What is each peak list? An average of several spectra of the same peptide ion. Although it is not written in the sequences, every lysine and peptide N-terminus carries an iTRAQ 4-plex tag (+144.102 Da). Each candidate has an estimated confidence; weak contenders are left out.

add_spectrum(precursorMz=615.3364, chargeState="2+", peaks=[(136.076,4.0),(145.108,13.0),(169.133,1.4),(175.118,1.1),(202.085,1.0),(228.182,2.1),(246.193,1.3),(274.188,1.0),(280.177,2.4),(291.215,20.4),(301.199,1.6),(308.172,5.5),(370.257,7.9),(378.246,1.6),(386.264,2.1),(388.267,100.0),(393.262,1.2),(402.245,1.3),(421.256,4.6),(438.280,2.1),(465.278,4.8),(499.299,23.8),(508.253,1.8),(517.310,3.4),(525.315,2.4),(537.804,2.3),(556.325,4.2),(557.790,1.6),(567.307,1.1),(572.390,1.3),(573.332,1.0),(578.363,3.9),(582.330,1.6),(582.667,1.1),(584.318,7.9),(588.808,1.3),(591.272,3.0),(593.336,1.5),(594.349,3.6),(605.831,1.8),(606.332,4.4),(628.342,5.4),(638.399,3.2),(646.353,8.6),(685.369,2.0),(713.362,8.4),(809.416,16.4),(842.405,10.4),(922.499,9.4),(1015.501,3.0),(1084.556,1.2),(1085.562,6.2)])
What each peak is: y2 = 388.27; y3-H2O = 499.30; y1 = 291.22; y5 = 809.42; intact tag = 145.11; b5 = 842.41; y6 = 922.50; y4 = 646.35; b4 = 713.36; y2-H2O = 370.26; b3 = 584.32; b1 = 308.17; y4-H2O = 628.34; b2 = 421.26; p-H2O++ = 606.33; a3 = 556.33; imm Y = 136.08; y3 = 517.31; a1 = 280.18; a4 = 685.37; a2 = 393.26; y1-NH3 = 274.19
Rank 1: YIYEEPK (confidence 99%)
Modifications: only the fixed ones
Elemental formula: C53[13C]6H88N10[15N]2O16
Calculated monoisotopic mass: 1228.6583 Da
Explained intensity: 81%
Source protein: Niemann-Pick type C1-related protein (NCR1, Q8I266)
Location: 1047-1053

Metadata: Biological source: Plasmodium falciparum. Which fragmentation method? HCD.